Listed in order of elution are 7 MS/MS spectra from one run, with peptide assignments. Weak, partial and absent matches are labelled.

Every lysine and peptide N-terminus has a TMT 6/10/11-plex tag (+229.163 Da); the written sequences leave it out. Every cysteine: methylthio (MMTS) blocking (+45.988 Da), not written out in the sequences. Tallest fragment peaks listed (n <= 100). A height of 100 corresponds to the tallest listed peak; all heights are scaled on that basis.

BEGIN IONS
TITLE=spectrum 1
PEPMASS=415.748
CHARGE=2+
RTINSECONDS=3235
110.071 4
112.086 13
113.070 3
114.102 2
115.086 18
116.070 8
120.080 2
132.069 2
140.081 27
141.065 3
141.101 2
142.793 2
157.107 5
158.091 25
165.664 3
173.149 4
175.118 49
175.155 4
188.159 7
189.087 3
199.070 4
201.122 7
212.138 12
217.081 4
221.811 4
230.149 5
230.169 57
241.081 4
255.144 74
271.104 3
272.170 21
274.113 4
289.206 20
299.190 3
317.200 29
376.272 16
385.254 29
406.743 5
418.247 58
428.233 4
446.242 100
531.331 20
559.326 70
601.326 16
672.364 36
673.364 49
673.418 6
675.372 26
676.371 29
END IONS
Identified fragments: none made
Match: not identified

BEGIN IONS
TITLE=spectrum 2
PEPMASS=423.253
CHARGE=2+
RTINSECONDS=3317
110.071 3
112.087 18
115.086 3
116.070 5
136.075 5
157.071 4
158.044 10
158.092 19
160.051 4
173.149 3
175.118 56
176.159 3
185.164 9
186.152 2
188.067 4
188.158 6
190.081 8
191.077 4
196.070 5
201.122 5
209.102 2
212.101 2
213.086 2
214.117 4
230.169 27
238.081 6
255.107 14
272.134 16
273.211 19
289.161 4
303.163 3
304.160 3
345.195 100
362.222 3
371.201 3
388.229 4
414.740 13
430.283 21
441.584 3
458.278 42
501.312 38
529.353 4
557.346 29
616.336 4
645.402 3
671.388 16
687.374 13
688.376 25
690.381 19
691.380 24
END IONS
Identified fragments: none made
Match: not identified

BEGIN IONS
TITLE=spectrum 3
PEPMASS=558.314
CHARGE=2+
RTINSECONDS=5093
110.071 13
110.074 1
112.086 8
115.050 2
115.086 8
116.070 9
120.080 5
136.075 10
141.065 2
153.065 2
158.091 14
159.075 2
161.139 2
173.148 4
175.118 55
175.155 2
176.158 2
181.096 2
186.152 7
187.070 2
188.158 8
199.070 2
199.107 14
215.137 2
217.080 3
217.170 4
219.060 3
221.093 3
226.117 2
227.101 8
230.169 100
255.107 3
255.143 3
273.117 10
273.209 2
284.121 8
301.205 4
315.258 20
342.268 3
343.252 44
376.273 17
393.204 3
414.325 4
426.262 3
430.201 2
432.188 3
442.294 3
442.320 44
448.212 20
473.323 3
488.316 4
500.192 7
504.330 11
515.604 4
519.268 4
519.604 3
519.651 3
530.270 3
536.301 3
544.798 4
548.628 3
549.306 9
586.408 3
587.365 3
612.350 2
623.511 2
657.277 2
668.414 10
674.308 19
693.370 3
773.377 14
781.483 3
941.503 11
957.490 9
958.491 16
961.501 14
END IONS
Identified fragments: 112.086 [immonium R-NH3], 141.065 [internal GT-H2O], 158.091 [y1-NH3], 159.075 [internal GT], 175.118 [y1], 187.070 [internal EG], 199.070 [internal TD-H2O], 199.107 [internal PE-CO], 217.080 [internal TD], 227.101 [internal PE], 230.169 [intact tag], 273.117 [y2-NH3], 284.121 [internal PEG], 315.258 [a1], 343.252 [b1], 414.325 [a2], 430.201 [y4-H2O], 442.320 [b2], 448.212 [y4], 500.192 [internal PEGTD], 549.306 [prec-H2O++], 657.277 [y6-NH3], 668.414 [b4], 674.308 [y6], 773.377 [y7], 941.503 [b7]
Match: LVPEGTDR, doubtful, 30%

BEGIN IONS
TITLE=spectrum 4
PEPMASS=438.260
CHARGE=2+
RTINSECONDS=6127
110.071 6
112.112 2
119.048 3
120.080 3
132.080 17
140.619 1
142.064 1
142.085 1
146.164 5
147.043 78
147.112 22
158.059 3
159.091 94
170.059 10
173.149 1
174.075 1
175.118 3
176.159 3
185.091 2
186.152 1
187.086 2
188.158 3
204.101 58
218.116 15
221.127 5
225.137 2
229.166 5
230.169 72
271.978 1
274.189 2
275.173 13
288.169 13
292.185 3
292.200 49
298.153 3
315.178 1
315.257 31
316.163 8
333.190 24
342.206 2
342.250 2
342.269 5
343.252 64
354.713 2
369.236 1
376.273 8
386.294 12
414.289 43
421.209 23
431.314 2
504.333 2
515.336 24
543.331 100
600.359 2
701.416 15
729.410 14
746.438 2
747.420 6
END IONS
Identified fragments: none made
Match: unknown

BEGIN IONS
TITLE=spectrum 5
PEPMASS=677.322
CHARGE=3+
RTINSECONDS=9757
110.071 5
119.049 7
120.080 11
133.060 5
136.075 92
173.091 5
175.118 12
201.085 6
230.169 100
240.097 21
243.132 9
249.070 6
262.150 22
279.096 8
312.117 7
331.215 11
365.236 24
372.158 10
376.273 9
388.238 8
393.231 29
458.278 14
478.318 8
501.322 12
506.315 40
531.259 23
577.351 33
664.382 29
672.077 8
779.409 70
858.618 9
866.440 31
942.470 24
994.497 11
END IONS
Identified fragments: 136.075 [immonium Y], 173.091 [internal TA], 201.085 [internal AE], 230.169 [intact tag], 243.132 [y2-NH3], 365.236 [a1], 393.231 [b1], 478.318 [a2], 506.315 [b2], 577.351 [b3], 664.382 [b4], 866.440 [b6], 994.497 [b7]
Match: YLASSDQTAEQEAM[+15.9949]QL, leaning, 80%

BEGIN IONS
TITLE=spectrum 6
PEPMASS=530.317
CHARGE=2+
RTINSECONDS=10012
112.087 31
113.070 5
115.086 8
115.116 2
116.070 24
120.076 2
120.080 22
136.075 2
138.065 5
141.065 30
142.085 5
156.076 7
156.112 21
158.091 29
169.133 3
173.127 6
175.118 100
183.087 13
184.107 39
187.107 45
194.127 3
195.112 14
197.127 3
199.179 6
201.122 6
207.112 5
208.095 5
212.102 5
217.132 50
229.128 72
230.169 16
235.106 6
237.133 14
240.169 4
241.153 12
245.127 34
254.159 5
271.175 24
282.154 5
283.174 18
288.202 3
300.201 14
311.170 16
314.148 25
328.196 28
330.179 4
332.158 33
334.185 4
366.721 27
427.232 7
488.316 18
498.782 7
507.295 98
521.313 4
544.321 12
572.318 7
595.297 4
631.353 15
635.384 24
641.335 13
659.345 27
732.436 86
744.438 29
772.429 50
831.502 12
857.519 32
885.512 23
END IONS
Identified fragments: none made
Match: unknown

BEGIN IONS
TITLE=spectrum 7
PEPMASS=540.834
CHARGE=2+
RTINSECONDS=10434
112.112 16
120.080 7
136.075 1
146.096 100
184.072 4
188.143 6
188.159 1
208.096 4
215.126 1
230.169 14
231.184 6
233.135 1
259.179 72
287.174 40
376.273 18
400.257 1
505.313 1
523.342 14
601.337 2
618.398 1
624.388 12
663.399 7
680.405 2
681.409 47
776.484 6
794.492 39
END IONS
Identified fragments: none made
Match: unknown

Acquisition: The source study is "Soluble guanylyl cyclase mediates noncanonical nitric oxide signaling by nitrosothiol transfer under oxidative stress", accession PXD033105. Organisms in this study: Mus musculus and Rattus norvegicus. The study asks how soluble guanylyl cyclase (GC1) alpha subunit transfers nitrosothiols to other proteins (transnitrosation) under oxidative stress, including to oxidized thioredoxin 1 and RhoA. Cysteine S-nitrosation targets were identified by TMT-labelled quantitative proteomics with biotin-switch enrichment of modified peptides. Protein digestion was performed with trypsin. Recorded on Q Exactive HF.